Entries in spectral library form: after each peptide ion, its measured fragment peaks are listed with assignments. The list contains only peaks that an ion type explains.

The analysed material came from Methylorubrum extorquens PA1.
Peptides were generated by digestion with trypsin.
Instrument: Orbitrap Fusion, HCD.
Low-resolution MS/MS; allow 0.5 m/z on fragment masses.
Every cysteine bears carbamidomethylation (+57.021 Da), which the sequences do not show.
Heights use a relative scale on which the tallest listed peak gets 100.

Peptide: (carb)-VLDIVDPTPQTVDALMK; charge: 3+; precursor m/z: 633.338
<pre>
1) 115.21 40 <a1>
2) 143.05 41 <b1>
3) 146.99 8 <y1>
4) 256.14 7 <b2>
5) 371.15 43 <b3>
6) 456.21 8 <a4>
7) 462.20 9 <y4>
8) 484.30 23 <b4>
9) 492.94 32 <y9-H2O 2+>
10) 501.80 100 <y9 2+>
11) 543.49 10 <y10-H2O 2+>
12) 577.45 13 <y5>
13) 591.90 9 <y11-H2O 2+>
14) 601.20 9 <y11 2+>
15) 658.46 8 <y12 2+ or y6-H2O>
16) 777.50 39 <y7>
17) 905.57 9 <y8>
18) 1002.67 44 <y9>
19) 1003.50 15 <y9 isotope>
20) 1200.78 11 <y11>
</pre>
ID confidence: high, 90%